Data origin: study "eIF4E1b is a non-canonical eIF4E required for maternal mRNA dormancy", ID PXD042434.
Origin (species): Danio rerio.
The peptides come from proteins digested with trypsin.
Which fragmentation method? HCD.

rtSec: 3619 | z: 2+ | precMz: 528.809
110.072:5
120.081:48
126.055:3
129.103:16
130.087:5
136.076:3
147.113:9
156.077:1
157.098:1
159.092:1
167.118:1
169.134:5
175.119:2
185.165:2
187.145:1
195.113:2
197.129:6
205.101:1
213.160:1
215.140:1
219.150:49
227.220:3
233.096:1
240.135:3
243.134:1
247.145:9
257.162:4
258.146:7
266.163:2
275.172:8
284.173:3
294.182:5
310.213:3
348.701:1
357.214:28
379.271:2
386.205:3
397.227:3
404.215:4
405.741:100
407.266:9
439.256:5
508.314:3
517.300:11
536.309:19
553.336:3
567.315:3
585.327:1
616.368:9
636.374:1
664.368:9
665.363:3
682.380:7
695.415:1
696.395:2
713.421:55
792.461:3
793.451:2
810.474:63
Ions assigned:
| m/z | ion |
|---|---|
| 147.113 | y1 +K |
| 275.172 | y2 +Q |
| 404.215 | y3 +E |
| 517.300 | y4 +L |
| 616.368 | y5 +V |
| 713.421 | y6 +P |
| 357.214 | y6++ |
| 810.474 | y7 +P |
| 405.741 | y7++ |
| 247.145 | b2 +FV |
| 129.103 | y1-H2O |
| 130.087 | y1-NH3 |
| 257.162 | y2-H2O |
| 258.146 | y2-NH3 |
| 386.205 | y3-H2O |
| 695.415 | y6-H2O |
| 696.395 | y6-NH3 |
| 348.701 | y6-NH3++ |
| 792.461 | y7-H2O |
| 793.451 | y7-NH3 |
| 397.227 | y7-NH3++ |
| 219.150 | a2 |
| 167.118 | int(PP-CO) |
| 169.134 | int(VP-CO) |
| 185.165 | int(VL-CO) |
| 195.113 | int(PP) |
| 197.129 | int(VP) |
| 213.160 | int(VL) |
| 215.140 | int(LE-CO) |
| 243.134 | int(LE) |
| 294.182 | int(VPP) |
| 310.213 | int(PVL) |
| 407.266 | int(PPVL) |
| 439.256 | int(PVLE) |
| 536.309 | int(PPVLE) |
| 567.315 | int(PVLEQ) |
| 664.368 | int(PPVLEQ) |
| 120.081 | imm(F) |
Shortlist:
1. FVPPVLEQK, 0.99
Mods: none
Monoisotopic mass: 1055.6015 Da
Intensity explained: 91%
Cleavages seen: 7 of 8
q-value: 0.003
From protein: NAD(P)H-hydrate epimerase (naxe, Q6DHK1)
Location: 257-265
Protein's organism: Danio rerio
Neutral mass: 1055.603 Da